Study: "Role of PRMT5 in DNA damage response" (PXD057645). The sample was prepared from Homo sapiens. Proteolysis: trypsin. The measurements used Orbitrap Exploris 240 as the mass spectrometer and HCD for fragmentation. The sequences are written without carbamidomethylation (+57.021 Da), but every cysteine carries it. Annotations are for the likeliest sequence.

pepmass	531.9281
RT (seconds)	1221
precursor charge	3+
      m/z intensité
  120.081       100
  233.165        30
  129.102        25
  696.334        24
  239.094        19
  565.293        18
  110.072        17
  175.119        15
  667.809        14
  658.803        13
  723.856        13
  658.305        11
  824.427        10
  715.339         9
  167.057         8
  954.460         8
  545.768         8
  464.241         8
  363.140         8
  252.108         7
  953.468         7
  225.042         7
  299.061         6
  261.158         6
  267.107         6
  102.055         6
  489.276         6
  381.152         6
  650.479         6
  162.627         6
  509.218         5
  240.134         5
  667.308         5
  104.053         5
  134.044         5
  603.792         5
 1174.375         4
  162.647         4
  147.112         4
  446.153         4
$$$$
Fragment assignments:
* 175.119 = y1
* 464.241 = y4
* 565.293 = y5
* 696.334 = y6
* 824.427 = y7
* 953.468 = y8
* 545.768 = y9^2
* 667.308 = y11^2
* 723.856 = y12^2
* 261.158 = b2
* 658.305 = y11-H2O^2
* 658.803 = y11-NH3^2
* 715.339 = y12-NH3^2
* 233.165 = a2
* 252.108 = int(NH)
* 267.107 = int(HE)
* 363.140 = int(ENH-H2O)
* 381.152 = int(ENH)
* 102.055 = imm. E
* 104.053 = imm. M
* 110.072 = imm. H
* 120.081 = imm. F
Peptide: FLENHEKMTSTTR
Certainty: confident
Next best: none close
Bond coverage: 9 of 12
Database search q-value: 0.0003
Source protein: Pre-mRNA-processing factor 40 homolog A (PRPF40A, O75400)